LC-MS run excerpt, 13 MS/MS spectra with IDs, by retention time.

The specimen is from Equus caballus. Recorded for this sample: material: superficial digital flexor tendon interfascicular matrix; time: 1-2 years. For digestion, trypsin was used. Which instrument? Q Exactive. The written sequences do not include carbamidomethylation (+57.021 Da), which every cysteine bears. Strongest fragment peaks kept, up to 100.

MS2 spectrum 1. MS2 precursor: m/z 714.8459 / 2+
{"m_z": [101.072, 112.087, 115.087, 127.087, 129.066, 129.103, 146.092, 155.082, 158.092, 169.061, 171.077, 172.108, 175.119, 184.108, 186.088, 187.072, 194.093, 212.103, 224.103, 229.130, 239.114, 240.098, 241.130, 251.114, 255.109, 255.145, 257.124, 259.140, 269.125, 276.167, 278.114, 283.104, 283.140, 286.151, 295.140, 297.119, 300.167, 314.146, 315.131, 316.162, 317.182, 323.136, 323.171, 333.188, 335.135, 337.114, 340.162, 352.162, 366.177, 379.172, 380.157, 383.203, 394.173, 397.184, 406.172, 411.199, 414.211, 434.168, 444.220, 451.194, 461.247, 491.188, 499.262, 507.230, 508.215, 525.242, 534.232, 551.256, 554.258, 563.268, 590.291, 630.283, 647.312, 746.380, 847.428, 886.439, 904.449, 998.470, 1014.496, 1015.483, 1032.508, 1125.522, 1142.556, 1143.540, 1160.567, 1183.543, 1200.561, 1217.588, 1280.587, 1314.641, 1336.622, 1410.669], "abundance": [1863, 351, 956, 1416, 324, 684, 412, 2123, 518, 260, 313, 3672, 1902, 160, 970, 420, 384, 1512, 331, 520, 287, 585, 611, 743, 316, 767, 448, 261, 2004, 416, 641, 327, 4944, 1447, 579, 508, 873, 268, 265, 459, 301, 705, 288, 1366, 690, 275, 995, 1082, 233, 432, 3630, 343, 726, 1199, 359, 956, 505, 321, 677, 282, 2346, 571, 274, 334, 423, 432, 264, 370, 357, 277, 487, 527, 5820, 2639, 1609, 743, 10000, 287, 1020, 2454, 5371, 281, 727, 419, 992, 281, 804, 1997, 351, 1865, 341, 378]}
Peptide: GGPGQQGTVGEQGTR
Certainty: 99%
Fragment matches:
- 101.072: imm(Q)
- 112.087: imm(R-NH3)
- 127.087: internal GP-CO
- 155.082: internal GP
- 158.092: y1-NH3
- 169.061: internal GE-H2O
- 175.119: y1
- 184.108: a3
- 186.088: internal GQ
- 187.072: internal GE
- 194.093: b3-H2O
- 212.103: b3
- 229.130: internal QQ-CO
- 241.130: a4
- 251.114: b4-H2O
- 257.124: internal QQ
- 259.140: y2-NH3
- 269.125: b4
- 276.167: y2
- 283.140: internal PGQ
- 297.119: internal GEQ-H2O
- 314.146: internal GQQ
- 315.131: internal GEQ
- 316.162: y3-NH3
- 333.188: y3
- 340.162: internal GPGQ
- 379.172: b5-H2O
- 380.157: b5-NH3
- 397.184: b5
- 411.199: internal PGQQ
- 444.220: y4-NH3
- 461.247: y4
- 507.230: b6-H2O
- 508.215: b6-NH3
- 525.242: b6
- 590.291: y5
- 630.283: y6-NH3
- 647.312: y6
- 746.380: y7
- 847.428: y8
- 886.439: y9-H2O
- 904.449: y9
- 1014.496: y10-H2O
- 1015.483: y10-NH3
- 1032.508: y10
- 1142.556: y11-H2O
- 1143.540: y11-NH3
- 1160.567: y11
- 1200.561: y12-NH3
- 1217.588: y12
- 1314.641: y13

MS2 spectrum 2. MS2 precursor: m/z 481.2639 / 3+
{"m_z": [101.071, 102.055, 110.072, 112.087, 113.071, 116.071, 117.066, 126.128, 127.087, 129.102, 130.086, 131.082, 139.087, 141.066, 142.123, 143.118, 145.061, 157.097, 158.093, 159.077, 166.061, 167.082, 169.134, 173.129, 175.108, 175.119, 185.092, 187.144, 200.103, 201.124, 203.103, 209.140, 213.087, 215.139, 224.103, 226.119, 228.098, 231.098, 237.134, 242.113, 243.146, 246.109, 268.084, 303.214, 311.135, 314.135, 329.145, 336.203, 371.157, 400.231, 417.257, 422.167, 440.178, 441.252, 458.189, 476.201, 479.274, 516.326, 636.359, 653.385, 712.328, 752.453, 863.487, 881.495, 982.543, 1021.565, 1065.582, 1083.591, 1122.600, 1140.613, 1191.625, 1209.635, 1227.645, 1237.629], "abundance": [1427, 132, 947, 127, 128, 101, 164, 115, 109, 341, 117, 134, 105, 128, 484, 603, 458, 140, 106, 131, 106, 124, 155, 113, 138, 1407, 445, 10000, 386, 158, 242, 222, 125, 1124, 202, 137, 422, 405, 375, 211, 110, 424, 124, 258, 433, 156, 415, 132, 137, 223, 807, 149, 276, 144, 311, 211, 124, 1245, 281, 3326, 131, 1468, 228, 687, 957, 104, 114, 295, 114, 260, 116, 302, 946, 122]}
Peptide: TLSGTTEVHVNKR
Certainty: 99%
Fragment matches:
- 102.055: imm(E)
- 110.072: imm(H)
- 112.087: imm(R-NH3)
- 117.066: internal SG-CO
- 131.082: internal GT-CO
- 141.066: internal GT-H2O
- 145.061: internal SG
- 158.093: y1-NH3
- 159.077: internal GT
- 173.129: internal LS-CO
- 175.108: internal TT-CO
- 175.119: y1
- 185.092: internal TT-H2O
- 187.144: a2
- 201.124: internal LS
- 203.103: internal TT
- 209.140: internal VH-CO
- 213.087: internal TE-H2O
- 215.139: b2
- 228.098: internal SGT-H2O
- 231.098: internal TE
- 237.134: internal VH
- 243.146: internal NK
- 246.109: internal SGT
- 303.214: y2
- 336.203: internal VHV
- 400.231: y3-NH3
- 417.257: y3
- 441.252: y7++
- 479.274: internal HVNK
- 516.326: y4
- 636.359: y5-NH3
- 653.385: y5
- 752.453: y6
- 863.487: y7-H2O
- 881.495: y7
- 982.543: y8
- 1065.582: y9-H2O
- 1083.591: y9
- 1122.600: y10-H2O
- 1140.613: y10
- 1209.635: y11-H2O
- 1227.645: y11

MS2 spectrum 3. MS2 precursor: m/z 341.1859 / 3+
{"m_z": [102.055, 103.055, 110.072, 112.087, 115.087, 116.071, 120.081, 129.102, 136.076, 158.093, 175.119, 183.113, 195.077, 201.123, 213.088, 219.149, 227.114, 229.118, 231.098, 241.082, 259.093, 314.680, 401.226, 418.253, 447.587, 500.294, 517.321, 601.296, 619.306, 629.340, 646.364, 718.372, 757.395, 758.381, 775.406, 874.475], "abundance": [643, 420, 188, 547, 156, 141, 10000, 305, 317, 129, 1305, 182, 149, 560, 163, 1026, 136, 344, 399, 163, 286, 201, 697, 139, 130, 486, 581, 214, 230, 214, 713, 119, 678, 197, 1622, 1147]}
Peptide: FVEEVSRR
Certainty: 99%
Fragment matches:
- 102.055: imm(E)
- 112.087: imm(R-NH3)
- 120.081: imm(F)
- 158.093: y1-NH3
- 175.119: y1
- 201.123: internal VE-CO
- 219.149: a2
- 229.118: internal VE
- 231.098: internal EE-CO
- 241.082: internal EE-H2O
- 259.093: internal EE
- 314.680: y5-H2O++
- 401.226: y3-NH3
- 418.253: y3
- 500.294: y4-NH3
- 517.321: y4
- 629.340: y5-NH3
- 646.364: y5
- 757.395: y6-H2O
- 758.381: y6-NH3
- 775.406: y6
- 874.475: y7

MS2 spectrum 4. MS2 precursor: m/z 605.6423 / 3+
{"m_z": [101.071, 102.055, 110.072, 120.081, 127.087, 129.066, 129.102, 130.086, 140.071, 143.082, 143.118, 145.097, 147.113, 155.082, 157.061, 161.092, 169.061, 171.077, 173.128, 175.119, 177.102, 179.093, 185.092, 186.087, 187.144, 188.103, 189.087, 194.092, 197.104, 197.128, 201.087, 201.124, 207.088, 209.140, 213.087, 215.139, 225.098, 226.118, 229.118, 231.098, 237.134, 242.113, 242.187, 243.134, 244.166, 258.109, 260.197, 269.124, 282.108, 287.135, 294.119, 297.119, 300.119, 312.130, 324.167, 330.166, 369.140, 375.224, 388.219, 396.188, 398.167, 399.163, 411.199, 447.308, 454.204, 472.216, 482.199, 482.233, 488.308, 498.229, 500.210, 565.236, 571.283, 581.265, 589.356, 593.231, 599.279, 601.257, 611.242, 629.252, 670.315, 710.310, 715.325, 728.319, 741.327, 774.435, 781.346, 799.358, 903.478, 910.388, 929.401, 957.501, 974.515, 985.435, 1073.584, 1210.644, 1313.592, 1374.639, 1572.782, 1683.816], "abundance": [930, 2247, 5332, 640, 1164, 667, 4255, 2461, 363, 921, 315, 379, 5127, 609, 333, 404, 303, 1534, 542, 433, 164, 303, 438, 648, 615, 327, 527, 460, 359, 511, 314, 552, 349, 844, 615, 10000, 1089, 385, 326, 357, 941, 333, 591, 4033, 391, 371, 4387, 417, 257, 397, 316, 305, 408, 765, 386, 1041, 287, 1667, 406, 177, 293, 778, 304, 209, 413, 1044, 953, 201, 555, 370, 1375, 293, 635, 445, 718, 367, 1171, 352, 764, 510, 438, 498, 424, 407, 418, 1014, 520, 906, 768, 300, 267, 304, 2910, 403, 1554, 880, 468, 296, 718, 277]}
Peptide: IETSSSHVAEGQTLDLK
Certainty: 99%
Fragment matches:
- 101.071: imm(Q)
- 102.055: imm(E)
- 110.072: imm(H)
- 129.102: y1-H2O
- 130.086: y1-NH3
- 147.113: y1
- 161.092: internal TS-CO
- 171.077: internal TS-H2O
- 186.087: internal GQ
- 189.087: internal TS
- 197.104: internal SH-CO
- 201.087: internal AE
- 201.124: internal LD-CO
- 207.088: internal SH-H2O
- 209.140: internal HV-CO
- 213.087: internal ET-H2O
- 215.139: a2
- 225.098: internal SH
- 229.118: internal LD
- 231.098: internal ET
- 237.134: internal HV
- 242.187: y2-H2O
- 243.134: b2
- 258.109: internal AEG
- 260.197: y2
- 269.124: internal GQT-H2O
- 287.135: internal GQT
- 294.119: internal SSH-H2O
- 312.130: internal SSH
- 324.167: internal SHV
- 330.166: internal TLD
- 375.224: y3
- 399.163: internal SSSH
- 411.199: internal SSHV
- 488.308: y4
- 589.356: y5
- 774.435: y7
- 903.478: y8
- 974.515: y9
- 1073.584: y10
- 1210.644: y11
- 1572.782: y15
- 1683.816: y16-H2O

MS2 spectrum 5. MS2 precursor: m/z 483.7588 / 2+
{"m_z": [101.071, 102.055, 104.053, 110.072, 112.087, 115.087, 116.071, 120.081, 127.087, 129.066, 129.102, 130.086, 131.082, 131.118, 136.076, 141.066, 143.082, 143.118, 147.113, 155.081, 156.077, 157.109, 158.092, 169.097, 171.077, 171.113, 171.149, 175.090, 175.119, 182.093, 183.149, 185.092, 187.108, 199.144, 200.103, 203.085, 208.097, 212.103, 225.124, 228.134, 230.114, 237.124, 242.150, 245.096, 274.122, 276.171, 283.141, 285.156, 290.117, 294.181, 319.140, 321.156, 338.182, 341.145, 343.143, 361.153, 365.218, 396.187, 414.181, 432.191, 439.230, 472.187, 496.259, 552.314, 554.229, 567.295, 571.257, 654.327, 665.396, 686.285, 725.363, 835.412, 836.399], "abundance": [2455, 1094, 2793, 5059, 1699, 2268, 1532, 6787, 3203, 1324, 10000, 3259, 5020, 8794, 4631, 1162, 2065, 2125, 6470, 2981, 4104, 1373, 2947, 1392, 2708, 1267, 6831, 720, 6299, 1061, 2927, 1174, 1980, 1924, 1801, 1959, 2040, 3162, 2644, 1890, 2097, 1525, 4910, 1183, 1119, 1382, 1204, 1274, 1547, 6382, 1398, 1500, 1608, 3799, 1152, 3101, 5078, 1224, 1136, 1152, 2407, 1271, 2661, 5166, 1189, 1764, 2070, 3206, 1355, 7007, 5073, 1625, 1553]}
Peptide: IQASAMAFK
Certainty: 99%
Fragment matches:
- 101.071: imm(Q)
- 104.053: imm(M)
- 120.081: imm(F)
- 129.102: y1-H2O
- 130.086: y1-NH3
- 147.113: y1
- 212.103: internal ASA-H2O
- 225.124: b2-NH3
- 230.114: internal ASA
- 242.150: b2
- 274.122: internal AMA
- 276.171: y2-H2O
- 290.117: internal SAM
- 294.181: y2
- 361.153: internal ASAM
- 365.218: y3
- 496.259: y4
- 567.295: y5
- 654.327: y6
- 725.363: y7
- 835.412: y8-H2O
- 836.399: y8-NH3

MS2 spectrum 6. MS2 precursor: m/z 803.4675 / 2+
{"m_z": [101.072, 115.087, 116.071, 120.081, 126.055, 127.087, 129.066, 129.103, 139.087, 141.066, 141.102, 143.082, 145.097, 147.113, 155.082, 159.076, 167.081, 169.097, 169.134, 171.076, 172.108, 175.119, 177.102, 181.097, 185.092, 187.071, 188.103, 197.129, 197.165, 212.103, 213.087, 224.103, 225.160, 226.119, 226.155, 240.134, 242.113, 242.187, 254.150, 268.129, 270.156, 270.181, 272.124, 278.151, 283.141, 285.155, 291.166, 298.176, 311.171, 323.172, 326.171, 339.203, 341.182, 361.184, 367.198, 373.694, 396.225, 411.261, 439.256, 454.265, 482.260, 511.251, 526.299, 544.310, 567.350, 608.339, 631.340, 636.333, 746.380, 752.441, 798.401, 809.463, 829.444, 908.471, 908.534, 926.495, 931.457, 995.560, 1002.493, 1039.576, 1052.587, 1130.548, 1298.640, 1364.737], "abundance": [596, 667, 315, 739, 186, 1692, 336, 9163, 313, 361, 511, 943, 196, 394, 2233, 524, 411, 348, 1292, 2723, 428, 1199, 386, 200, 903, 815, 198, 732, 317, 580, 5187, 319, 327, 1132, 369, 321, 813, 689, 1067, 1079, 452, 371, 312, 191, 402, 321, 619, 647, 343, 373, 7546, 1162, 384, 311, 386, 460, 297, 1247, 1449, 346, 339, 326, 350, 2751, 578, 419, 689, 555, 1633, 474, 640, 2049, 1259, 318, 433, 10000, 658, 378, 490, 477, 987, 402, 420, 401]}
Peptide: LKPDLLPPTSPGVGSK
Certainty: 99%
Fragment matches:
- 129.103: y1-H2O
- 147.113: y1
- 224.103: internal SPG-H2O
- 225.160: b2-NH3
- 242.113: internal SPG
- 242.187: b2
- 254.150: internal PGV
- 291.166: y3
- 311.171: internal PGVG
- 326.171: internal PDL
- 341.182: internal KPD
- 439.256: internal PDLL
- 454.265: b4
- 526.299: y6-H2O
- 544.310: y6
- 567.350: b5
- 631.340: y7
- 829.444: y9
- 926.495: y10
- 1039.576: y11
- 1364.737: y14

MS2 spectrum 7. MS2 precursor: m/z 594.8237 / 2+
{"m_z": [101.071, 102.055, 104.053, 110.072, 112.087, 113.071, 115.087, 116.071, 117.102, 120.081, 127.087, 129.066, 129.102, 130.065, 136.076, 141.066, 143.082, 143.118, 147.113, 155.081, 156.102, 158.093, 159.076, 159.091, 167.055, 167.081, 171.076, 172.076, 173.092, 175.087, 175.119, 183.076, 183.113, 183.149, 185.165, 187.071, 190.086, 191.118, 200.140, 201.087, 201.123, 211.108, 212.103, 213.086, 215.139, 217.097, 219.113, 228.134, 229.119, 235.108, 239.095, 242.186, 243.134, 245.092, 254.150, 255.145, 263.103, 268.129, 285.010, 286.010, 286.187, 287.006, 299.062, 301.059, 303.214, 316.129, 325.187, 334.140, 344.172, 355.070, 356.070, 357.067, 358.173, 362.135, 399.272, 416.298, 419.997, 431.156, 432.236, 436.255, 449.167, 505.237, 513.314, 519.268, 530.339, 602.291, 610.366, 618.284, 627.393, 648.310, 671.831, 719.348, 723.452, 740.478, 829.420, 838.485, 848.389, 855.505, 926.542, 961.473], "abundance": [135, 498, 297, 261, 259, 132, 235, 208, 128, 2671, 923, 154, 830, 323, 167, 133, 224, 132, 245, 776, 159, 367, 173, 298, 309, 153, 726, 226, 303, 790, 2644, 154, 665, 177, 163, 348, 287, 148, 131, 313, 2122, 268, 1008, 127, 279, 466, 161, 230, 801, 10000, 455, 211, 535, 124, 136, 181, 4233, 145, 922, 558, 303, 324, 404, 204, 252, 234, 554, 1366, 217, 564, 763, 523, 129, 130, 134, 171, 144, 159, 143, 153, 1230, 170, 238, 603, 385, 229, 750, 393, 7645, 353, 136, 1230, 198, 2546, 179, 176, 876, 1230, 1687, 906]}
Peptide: DFADIPNLKR
Certainty: 99%
Fragment matches:
- 112.087: imm(R-NH3)
- 120.081: imm(F)
- 158.093: y1-NH3
- 159.076: internal AD-CO
- 175.119: y1
- 187.071: internal AD
- 191.118: internal FA-CO
- 200.140: internal NL-CO
- 201.123: internal DI-CO
- 212.103: internal PN
- 219.113: internal FA
- 228.134: internal NL
- 229.119: internal DI
- 235.108: a2
- 242.186: internal LK
- 245.092: b2-H2O
- 263.103: b2
- 286.187: y2-NH3
- 303.214: y2
- 316.129: b3-H2O
- 325.187: internal IPN
- 334.140: b3
- 399.272: y3-NH3
- 416.298: y3
- 431.156: b4-H2O
- 449.167: b4
- 513.314: y4-NH3
- 530.339: y4
- 610.366: y5-NH3
- 627.393: y5
- 723.452: y6-NH3
- 740.478: y6
- 838.485: y7-NH3
- 855.505: y7
- 926.542: y8

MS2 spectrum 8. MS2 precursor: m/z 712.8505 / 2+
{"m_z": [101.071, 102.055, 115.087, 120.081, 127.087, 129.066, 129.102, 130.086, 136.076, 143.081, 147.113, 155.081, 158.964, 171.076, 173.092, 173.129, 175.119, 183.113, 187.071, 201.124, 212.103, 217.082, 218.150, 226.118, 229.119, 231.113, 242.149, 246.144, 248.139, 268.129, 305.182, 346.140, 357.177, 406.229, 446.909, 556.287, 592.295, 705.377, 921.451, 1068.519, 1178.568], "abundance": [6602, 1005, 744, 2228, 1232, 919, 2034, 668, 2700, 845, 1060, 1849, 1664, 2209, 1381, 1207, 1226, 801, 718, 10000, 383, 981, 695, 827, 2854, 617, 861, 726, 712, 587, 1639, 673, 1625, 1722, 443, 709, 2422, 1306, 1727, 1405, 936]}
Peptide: DLQFSEIGETSAK
Certainty: 99%
Fragment matches:
- 101.071: imm(Q)
- 102.055: imm(E)
- 120.081: imm(F)
- 129.102: y1-H2O
- 130.086: y1-NH3
- 147.113: y1
- 187.071: internal GE
- 201.124: a2
- 217.082: internal SE
- 218.150: y2
- 229.119: b2
- 242.149: internal LQ
- 305.182: y3
- 357.177: b3
- 406.229: y4
- 592.295: y6
- 705.377: y7
- 921.451: y9
- 1068.519: y10
- 1178.568: y11-H2O

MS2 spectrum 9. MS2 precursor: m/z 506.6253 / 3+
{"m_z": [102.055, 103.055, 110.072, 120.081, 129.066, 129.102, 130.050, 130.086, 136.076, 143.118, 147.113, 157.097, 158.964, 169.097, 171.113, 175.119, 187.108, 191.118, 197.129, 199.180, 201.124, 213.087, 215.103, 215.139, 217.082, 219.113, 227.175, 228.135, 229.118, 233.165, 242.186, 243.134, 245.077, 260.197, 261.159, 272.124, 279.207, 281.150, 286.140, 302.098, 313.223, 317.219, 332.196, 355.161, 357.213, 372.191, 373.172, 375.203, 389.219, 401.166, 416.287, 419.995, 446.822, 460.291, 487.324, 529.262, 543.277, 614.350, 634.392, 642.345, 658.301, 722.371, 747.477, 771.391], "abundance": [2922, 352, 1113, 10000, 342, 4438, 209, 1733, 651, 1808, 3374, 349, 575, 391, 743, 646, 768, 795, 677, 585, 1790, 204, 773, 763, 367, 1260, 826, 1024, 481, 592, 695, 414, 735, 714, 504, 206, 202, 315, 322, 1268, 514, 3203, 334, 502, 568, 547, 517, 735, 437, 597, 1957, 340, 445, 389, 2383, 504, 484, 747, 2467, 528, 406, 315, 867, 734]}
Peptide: LKDEGVELFAVGIK
Certainty: 99%
Fragment matches:
- 102.055: imm(E)
- 120.081: imm(F)
- 129.102: y1-H2O
- 130.086: y1-NH3
- 143.118: internal AV-CO
- 147.113: y1
- 157.097: internal GV
- 171.113: internal AV
- 191.118: internal FA-CO
- 201.124: internal VE-CO
- 215.139: internal EL-CO
- 217.082: internal DE-CO
- 219.113: internal FA
- 228.135: internal AVG
- 229.118: internal VE
- 233.165: internal LF-CO
- 242.186: b2
- 243.134: internal EL
- 245.077: internal DE
- 260.197: y2
- 261.159: internal LF
- 286.140: internal EGV
- 302.098: internal DEG
- 317.219: y3
- 332.196: internal LFA
- 355.161: internal KDE-H2O
- 357.213: b3
- 373.172: internal KDE
- 375.203: internal FAVG
- 401.166: internal DEGV
- 416.287: y4
- 487.324: y5
- 543.277: b5
- 614.350: a6
- 634.392: y6
- 642.345: b6
- 747.477: y7
- 771.391: b7

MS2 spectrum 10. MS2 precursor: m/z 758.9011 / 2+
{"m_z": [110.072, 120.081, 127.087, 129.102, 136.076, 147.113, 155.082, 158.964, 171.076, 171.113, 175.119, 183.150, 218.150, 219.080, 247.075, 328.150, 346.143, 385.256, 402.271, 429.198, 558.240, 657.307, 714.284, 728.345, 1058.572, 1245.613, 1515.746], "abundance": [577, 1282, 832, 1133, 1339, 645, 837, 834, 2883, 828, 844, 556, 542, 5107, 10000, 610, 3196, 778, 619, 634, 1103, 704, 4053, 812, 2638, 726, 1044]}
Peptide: DMVLPTETEVALAK
Certainty: 90%
Fragment matches:
- 129.102: y1-H2O
- 147.113: y1
- 171.113: internal VA
- 218.150: y2
- 219.080: a2
- 247.075: b2
- 328.150: internal PTE
- 346.143: b3
- 402.271: y4
- 429.198: internal PTET
- 558.240: internal PTETE
- 657.307: internal PTETEV
- 1058.572: y10

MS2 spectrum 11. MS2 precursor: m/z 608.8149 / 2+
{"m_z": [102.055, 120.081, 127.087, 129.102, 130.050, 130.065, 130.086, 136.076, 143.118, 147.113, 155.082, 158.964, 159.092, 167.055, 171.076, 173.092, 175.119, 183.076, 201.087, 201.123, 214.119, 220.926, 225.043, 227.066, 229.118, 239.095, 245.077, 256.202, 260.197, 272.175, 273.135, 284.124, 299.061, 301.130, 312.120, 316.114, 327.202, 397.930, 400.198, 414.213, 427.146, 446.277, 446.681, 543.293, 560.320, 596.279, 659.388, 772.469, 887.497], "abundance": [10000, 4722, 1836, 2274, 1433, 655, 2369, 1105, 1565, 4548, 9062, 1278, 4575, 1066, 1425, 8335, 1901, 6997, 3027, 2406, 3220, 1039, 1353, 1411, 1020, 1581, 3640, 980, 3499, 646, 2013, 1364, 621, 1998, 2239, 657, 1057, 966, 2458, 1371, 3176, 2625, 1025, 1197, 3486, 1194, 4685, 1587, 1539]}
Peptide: EAEDIVNWLK
Certainty: 99%
Fragment matches:
- 102.055: a1
- 129.102: y1-H2O
- 130.086: y1-NH3
- 147.113: y1
- 159.092: imm(W)
- 173.092: a2
- 183.076: b2-H2O
- 201.087: b2
- 201.123: internal DI-CO
- 214.119: internal VN
- 227.066: internal ED-H2O
- 229.118: internal DI
- 245.077: internal ED
- 260.197: y2
- 273.135: internal NW-CO
- 301.130: internal NW
- 312.120: b3-H2O
- 316.114: internal AED
- 327.202: internal IVN
- 400.198: internal VNW
- 414.213: internal NWL
- 427.146: b4-H2O
- 446.277: y3
- 543.293: y4-NH3
- 560.320: y4
- 659.388: y5
- 772.469: y6
- 887.497: y7

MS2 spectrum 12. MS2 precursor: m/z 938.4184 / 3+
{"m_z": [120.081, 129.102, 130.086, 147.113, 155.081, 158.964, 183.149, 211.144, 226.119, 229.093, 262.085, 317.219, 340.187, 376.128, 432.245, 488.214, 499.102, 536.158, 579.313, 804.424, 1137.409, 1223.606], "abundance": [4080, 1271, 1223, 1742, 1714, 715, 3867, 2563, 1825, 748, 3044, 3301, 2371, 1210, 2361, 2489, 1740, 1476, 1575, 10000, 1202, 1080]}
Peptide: NM(ox)NCIEMGGNPLENSGFQPGAFDGLK
Certainty: 90%
Fragment matches:
- 120.081: imm(F)
- 129.102: y1-H2O
- 130.086: y1-NH3
- 147.113: y1
- 155.081: internal PG
- 183.149: internal PL-CO
- 211.144: internal PL
- 226.119: internal QP
- 229.093: internal GGN
- 262.085: b2
- 317.219: y3
- 340.187: internal PLE
- 376.128: b3
- 432.245: y4
- 488.214: internal PGAFD
- 536.158: b4
- 579.313: y5
- 804.424: y8
- 1137.409: b10
- 1223.606: y12

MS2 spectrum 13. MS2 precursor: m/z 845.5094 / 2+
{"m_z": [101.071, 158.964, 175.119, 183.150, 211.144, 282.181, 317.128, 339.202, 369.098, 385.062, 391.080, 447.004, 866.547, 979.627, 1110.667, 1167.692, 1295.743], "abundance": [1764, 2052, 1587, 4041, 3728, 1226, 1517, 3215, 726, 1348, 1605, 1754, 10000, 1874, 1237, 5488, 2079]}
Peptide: IAPLQGMLPSLLAPLR
Certainty: 90%
Fragment matches:
- 101.071: imm(Q)
- 175.119: y1
- 183.150: internal PL-CO
- 211.144: internal PL
- 282.181: b3
- 317.128: internal QGM
- 339.202: internal PLQ
- 866.547: y8
- 979.627: y9
- 1110.667: y10
- 1167.692: y11
- 1295.743: y12